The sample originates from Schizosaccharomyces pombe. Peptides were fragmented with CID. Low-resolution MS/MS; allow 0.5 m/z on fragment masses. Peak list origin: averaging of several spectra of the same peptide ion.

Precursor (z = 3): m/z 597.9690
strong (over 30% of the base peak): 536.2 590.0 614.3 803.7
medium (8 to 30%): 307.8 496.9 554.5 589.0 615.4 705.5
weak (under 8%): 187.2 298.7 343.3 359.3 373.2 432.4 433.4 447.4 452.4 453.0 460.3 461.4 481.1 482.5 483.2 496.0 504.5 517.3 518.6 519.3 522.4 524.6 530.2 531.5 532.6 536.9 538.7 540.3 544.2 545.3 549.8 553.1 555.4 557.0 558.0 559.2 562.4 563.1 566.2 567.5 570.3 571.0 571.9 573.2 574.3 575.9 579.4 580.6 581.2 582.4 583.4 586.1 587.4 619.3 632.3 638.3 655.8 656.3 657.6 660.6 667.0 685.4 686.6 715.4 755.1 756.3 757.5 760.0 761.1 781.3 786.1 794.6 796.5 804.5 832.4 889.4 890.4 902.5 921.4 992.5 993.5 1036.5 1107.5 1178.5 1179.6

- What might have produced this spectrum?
  GEPVVHHFGFAPGSTPR [confident]

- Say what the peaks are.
  - 536.2: y15^3
- 803.7: y15^2
- 590.0: b11^2
- 614.3: y6
- 307.8: y6^2
- 705.5: y13^2
- 615.4: y6 M+1
- 554.5: b10^2
- 517.3: y5
- 655.8: y12^2
- 685.4: y7
- 587.4: y11^2
- 1178.5: b11
- 755.1: y14^2
- 889.4: y9
- 1179.6: b11 M+1
- 638.3: b12^2
- 832.4: y8
- 452.4: b8^2
- 686.6: y7 M+1
- 890.4: y9 M+1

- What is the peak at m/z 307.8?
  The signal at m/z 307.8 is annotated y6^2: the last 6 residues (PGSTPR), charge 2+.

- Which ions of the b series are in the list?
  b8, b10, b11 and b12.

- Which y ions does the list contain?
  y5, y6, y7, y8, y9, y11, y12, y13, y14 and y15.